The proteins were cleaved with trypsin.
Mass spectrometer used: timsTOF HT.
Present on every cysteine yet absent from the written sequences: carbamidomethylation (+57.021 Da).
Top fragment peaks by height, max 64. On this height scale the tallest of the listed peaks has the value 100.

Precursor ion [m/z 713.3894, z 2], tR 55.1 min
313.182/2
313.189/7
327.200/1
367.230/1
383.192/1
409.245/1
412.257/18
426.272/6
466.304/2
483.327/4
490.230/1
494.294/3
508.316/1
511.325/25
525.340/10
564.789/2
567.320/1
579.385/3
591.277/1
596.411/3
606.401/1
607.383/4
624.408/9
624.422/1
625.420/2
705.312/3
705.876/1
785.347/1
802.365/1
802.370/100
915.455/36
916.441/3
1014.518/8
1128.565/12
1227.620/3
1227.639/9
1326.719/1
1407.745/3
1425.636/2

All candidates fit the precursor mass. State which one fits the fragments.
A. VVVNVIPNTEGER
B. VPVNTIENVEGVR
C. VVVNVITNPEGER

VVVNVIPNTEGER, candidate A.

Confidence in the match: 99%
Peak identities:
internal VVN	313.189
b4	412.257
internal VNVI	426.272
a5	483.327
y4	490.230
b5-NH3	494.294
b5	511.325
y10^2	564.789
y5	591.277
a6	596.411
b6-H2O	606.401
b6-NH3	607.383
b6	624.408
y6	705.312
y7-NH3	785.347
y7	802.370
y8	915.455
y9	1014.518
y10	1128.565
y11	1227.639
y12	1326.719